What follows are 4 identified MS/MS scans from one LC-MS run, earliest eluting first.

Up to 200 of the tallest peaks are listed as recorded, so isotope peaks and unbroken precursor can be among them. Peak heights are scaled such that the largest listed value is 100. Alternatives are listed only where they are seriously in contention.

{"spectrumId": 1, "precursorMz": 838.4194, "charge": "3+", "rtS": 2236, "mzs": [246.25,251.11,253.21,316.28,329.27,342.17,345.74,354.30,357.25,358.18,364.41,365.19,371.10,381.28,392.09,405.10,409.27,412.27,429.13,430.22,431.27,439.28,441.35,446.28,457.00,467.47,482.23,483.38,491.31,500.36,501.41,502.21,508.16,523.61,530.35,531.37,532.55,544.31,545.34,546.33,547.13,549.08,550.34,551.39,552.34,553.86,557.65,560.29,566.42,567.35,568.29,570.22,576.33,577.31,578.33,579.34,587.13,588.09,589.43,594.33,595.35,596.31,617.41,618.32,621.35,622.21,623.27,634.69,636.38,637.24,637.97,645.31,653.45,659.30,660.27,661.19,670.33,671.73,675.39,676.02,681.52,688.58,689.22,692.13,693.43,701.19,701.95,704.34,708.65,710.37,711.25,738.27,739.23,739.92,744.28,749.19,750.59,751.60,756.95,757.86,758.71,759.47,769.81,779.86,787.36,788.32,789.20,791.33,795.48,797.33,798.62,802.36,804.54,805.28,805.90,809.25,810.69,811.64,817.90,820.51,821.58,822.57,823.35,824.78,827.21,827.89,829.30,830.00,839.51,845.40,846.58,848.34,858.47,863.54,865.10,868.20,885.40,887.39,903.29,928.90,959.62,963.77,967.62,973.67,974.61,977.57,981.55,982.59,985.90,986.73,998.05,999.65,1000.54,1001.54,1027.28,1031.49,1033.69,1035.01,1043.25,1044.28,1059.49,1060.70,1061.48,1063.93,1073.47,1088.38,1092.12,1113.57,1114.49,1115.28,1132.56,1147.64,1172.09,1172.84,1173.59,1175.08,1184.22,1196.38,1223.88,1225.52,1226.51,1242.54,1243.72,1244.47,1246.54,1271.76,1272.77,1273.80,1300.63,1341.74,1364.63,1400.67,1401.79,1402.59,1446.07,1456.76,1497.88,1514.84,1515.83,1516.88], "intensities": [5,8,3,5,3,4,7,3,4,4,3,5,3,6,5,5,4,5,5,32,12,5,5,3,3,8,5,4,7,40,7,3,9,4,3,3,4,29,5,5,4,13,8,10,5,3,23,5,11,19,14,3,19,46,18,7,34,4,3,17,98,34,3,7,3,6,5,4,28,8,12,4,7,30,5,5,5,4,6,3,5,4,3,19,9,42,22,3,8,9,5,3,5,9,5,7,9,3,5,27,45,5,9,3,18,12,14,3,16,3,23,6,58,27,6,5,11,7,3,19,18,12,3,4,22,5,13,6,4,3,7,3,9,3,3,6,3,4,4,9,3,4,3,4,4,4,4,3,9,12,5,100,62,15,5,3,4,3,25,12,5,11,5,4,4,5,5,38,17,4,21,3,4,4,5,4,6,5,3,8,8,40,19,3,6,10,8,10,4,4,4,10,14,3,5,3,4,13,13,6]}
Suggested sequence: LHLVVHSTGDLVENPDQDNPSAR
ID confidence: fairly high, 90%
Error: +2.3 ppm | Explained intensity: 33% | Measured neutral mass: 2512.236 Da
Peak assignments: 246.25: y2, 251.11: b2, 412.27: y4-H2O, 430.22: y4, 431.27: y4 M+1, 500.36: y9++, 544.31: y5, 545.34: y5 M+1, 587.13: b11++, 636.38: b12++, 659.30: y6, 660.27: y6 M+1, 692.13: b13-H2O++, 701.19: b13++, 757.86: b14++, 787.36: y7, 999.65: y9, 1000.54: y9 M+1, 1059.49: b10, 1113.57: y10, 1114.49: y10 M+1, 1225.52: y11-NH3, 1242.54: y11, 1243.72: y11 M+1, 1271.76: b12, 1272.77: b12 M+1, 1400.67: b13, 1514.84: b14, 1515.83: b14 M+1

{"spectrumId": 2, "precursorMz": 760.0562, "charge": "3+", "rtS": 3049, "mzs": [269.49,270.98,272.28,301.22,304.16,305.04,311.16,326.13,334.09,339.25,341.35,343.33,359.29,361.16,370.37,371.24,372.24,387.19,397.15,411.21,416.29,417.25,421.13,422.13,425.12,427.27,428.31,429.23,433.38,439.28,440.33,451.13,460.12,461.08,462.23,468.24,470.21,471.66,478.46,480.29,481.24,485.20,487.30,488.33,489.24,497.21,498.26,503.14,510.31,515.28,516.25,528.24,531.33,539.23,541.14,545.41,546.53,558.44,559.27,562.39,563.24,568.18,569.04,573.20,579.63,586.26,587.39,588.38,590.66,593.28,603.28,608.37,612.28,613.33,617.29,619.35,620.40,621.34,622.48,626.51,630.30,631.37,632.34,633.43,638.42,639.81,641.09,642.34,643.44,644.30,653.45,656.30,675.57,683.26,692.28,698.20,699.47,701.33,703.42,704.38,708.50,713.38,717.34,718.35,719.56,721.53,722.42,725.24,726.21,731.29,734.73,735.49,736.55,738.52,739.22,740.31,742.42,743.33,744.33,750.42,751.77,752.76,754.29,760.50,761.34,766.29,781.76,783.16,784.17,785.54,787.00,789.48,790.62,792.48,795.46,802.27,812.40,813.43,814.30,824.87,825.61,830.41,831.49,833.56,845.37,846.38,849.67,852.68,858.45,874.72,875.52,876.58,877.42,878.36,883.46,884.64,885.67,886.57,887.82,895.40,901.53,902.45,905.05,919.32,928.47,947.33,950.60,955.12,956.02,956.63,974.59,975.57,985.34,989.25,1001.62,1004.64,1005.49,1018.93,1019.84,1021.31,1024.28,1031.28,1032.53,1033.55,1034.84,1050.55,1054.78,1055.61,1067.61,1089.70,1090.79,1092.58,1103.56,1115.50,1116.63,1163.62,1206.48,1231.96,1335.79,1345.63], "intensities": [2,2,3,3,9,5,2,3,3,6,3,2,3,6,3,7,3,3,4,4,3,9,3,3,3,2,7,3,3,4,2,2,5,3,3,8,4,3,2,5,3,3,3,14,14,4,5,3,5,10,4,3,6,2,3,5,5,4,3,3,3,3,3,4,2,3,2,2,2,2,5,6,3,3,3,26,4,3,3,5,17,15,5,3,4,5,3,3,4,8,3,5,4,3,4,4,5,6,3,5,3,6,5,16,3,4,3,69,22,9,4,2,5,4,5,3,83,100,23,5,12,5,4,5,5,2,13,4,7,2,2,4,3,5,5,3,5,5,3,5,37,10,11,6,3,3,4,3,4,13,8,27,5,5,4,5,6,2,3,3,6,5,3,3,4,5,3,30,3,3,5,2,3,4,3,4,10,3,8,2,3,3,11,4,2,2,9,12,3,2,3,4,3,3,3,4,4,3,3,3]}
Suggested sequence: VAAEC(+57.02)VSLPVHPSLSQADLER
ID confidence: high, 98%
Error: +1.9 ppm | Explained intensity: 15% | Measured neutral mass: 2277.147 Da
Peak assignments: 304.16: y2, 371.24: b4, 417.25: y3, 515.28: y4-NH3, 516.25: y4-NH3 M+1, 603.28: y5, 630.30: b6, 717.34: b7, 725.24: y13++, 731.29: y6, 781.76: y14++, 830.41: b8, 874.72: y16++, 1054.78: y19++, 1163.62: b11

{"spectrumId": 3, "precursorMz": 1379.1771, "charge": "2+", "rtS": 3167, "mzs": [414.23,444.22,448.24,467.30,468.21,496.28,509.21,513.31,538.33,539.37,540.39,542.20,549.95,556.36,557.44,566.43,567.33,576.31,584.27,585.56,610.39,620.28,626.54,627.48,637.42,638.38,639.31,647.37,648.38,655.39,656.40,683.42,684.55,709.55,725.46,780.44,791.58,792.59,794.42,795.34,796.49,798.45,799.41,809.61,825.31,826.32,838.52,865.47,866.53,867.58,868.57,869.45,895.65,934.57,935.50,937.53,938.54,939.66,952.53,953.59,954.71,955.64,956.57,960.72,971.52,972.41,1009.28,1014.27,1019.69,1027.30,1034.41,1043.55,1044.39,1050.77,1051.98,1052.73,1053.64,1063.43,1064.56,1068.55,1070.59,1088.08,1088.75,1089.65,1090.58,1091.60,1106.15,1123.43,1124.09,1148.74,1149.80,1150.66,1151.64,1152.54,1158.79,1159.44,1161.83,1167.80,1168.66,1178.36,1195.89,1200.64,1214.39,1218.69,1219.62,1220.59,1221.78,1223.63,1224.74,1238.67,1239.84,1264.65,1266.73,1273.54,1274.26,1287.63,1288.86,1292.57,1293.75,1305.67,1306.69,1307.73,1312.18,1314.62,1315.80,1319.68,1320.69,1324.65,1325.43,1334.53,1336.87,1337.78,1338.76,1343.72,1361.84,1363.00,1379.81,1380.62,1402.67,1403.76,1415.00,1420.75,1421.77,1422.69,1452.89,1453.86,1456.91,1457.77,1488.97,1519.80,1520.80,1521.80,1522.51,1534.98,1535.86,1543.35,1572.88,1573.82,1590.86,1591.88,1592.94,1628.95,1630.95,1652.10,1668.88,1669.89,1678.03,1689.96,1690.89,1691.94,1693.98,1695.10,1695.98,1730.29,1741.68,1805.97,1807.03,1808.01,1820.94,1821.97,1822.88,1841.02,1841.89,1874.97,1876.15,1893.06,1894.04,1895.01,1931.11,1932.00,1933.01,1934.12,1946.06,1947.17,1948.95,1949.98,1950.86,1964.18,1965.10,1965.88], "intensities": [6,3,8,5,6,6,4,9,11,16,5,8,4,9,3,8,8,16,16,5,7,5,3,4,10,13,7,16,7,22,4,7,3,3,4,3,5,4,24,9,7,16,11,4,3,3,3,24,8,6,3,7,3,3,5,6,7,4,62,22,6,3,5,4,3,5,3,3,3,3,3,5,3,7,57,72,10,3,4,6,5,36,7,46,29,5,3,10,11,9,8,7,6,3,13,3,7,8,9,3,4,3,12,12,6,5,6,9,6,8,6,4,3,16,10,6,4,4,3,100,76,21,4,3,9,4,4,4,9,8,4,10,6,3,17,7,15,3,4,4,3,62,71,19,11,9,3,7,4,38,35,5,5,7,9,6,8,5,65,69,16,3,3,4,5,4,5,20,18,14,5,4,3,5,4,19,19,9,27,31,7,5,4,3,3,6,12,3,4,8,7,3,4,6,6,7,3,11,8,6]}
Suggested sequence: LVTQAAAPGQMVAVDSEHSAFAQC(+57.02)LR
ID confidence: high, 99%
Error: +0.8 ppm | Explained intensity: 56% | Source protein: 1-deoxy-D-xylulose 5-phosphate reductoisomerase (dxr, U1F937) | Measured neutral mass: 2756.340 Da
Peak assignments: 448.24: y3, 496.28: b5-NH3, 513.31: b5, 556.36: a6, 566.43: b6-H2O, 576.31: y4, 627.48: a7, 637.42: b7-H2O, 638.38: b7-NH3, 647.37: y5, 648.38: y5 M+1, 655.39: b7, 656.40: b7 M+1, 791.58: b9-H2O, 794.42: y6, 795.34: y6 M+1, 809.61: b9, 865.47: y7, 866.53: y7 M+1, 934.57: y8-H2O, 935.50: y8-NH3, 937.53: b10, 952.53: y8, 953.59: y8 M+1, 1051.98: y19++, 1068.55: b11, 1089.65: y9, 1090.58: y9 M+1, 1158.79: y22++, 1167.80: b12, 1200.64: y10-H2O, 1218.69: y10, 1219.62: y10 M+1, 1221.78: b13-NH3, 1238.67: b13, 1239.84: b13 M+1, 1287.63: y11-H2O, 1305.67: y11, 1306.69: y11 M+1, 1337.78: b14, 1338.76: b14 M+1, 1402.67: y12-H2O, 1420.75: y12, 1452.89: b15, 1453.86: b15 M+1, 1519.80: y13, 1520.80: y13 M+1, 1572.88: y14-H2O, 1590.86: y14, 1591.88: y14 M+1, 1668.88: b17, 1669.89: b17 M+1, 1689.96: y15, 1690.89: y15 M+1, 1805.97: b18, 1807.03: b18 M+1, 1820.94: y16, 1821.97: y16 M+1, 1874.97: b19-H2O, 1876.15: b19-H2O M+1, 1893.06: b19, 1932.00: y17-NH3, 1933.01: y17-NH3 M+1, 1946.06: b20-H2O, 1948.95: y17, 1949.98: y17 M+1, 1964.18: b20, 1965.10: b20 M+1

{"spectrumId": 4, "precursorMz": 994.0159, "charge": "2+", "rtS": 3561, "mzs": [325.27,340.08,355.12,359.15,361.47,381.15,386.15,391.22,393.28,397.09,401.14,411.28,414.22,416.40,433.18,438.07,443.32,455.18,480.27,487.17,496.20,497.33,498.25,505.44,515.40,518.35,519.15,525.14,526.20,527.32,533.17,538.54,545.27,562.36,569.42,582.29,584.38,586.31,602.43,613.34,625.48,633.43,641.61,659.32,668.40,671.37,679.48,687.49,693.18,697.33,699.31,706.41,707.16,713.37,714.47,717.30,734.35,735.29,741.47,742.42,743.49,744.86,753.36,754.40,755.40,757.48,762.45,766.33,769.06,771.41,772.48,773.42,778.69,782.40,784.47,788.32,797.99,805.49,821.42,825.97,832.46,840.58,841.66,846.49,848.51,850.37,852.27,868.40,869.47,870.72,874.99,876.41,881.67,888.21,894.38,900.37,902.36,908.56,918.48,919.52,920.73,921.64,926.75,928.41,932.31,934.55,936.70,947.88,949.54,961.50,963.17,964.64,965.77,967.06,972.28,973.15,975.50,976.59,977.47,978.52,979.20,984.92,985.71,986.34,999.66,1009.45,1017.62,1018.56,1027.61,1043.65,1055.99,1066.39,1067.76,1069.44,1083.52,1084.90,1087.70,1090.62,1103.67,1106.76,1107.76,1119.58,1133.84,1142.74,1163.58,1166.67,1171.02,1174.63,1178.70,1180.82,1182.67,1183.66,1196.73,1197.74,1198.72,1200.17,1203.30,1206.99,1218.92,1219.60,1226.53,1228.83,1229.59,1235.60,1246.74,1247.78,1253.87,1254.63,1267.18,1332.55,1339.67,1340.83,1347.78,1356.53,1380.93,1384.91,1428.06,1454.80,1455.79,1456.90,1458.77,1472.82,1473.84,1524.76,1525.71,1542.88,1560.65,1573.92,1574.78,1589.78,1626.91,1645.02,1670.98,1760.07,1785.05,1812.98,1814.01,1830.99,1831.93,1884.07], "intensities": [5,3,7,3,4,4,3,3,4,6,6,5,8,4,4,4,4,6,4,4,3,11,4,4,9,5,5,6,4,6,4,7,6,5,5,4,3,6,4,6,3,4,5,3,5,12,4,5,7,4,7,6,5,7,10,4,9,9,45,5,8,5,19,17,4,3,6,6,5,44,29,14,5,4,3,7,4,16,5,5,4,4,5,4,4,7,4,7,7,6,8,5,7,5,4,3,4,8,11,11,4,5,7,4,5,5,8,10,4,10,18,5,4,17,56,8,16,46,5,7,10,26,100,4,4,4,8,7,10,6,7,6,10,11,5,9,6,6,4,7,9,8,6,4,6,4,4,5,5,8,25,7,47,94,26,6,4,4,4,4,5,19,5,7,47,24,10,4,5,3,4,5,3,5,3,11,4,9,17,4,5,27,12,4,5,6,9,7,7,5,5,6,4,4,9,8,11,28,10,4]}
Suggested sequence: RWATPEQTVIAMASQAAR
ID confidence: high, 99%
Error: +3.4 ppm | Explained intensity: 24% | Measured neutral mass: 1986.017 Da
Peak assignments: 325.27: b2-H2O, 414.22: b3, 497.33: b4-H2O, 515.40: b4, 584.38: a5, 734.35: y7, 741.47: b6, 742.42: b6 M+1, 805.49: y8, 869.47: b7, 918.48: y9, 984.92: parent-H2O++, 1017.62: y10, 1182.67: b10, 1183.66: b10 M+1, 1246.74: y12, 1247.78: y12 M+1, 1253.87: b11, 1384.91: b12, 1454.80: y14-H2O, 1455.79: b13, 1456.90: b13 M+1, 1472.82: y14, 1473.84: y14 M+1, 1542.88: b14, 1573.92: y15, 1574.78: y15 M+1, 1626.91: y16-H2O, 1670.98: b15, 1812.98: b17, 1814.01: y17-NH3, 1830.99: y17, 1831.93: y17 M+1

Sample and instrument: The sample comes from Cutibacterium granulosum DSM 20700. Protein digestion was performed with trypsin. Instrument and fragmentation method: Orbitrap Fusion Lumos, CID. Fragment masses are of low resolution, good to about 0.5 m/z.